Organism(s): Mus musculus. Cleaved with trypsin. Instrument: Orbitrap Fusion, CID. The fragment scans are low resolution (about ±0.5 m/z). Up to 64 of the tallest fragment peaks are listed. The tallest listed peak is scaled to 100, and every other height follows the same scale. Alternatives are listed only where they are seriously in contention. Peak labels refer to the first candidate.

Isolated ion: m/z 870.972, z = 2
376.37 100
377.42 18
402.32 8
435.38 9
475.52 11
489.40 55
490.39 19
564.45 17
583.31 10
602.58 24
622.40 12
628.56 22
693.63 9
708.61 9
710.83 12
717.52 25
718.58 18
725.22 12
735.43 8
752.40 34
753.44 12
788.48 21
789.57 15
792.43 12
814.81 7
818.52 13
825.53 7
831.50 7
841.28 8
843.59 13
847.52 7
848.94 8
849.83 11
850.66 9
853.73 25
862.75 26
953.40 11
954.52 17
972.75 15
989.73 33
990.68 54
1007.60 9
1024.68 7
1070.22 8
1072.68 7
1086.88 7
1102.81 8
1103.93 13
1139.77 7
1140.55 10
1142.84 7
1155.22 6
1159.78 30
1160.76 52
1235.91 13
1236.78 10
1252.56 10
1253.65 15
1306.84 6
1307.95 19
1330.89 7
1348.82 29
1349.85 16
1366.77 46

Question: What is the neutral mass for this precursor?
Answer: The m/z less the proton mass (1.00728), all multiplied by 2, is 1739.929 Da.

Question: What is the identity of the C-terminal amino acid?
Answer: K = lysine.

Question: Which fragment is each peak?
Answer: y1+ = 376.37, y1+ isotope = 377.42, b4+ = 435.38, y2+ = 489.40, y2+ isotope = 490.39, y3+ = 602.58, y4+ = 717.52, b7-NH3+ = 735.43, b7+ = 752.40, b7+ isotope = 753.44, y5+ = 788.48, b9+ = 953.40, y7+ = 989.73, b10-NH3+ = 1007.60, b10+ = 1024.68, y8+ = 1102.81, y9-NH3+ = 1142.84, y9+ = 1159.78, b12+ = 1252.56, y10+ = 1306.84

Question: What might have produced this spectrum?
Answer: SAYLM(ox)GLNSADLLK(tmt)
Confidence: very strong

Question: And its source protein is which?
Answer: Myosin-6 (Myh6, Q02566), residues 385 to 398; number of other genes with the same peptide: 1.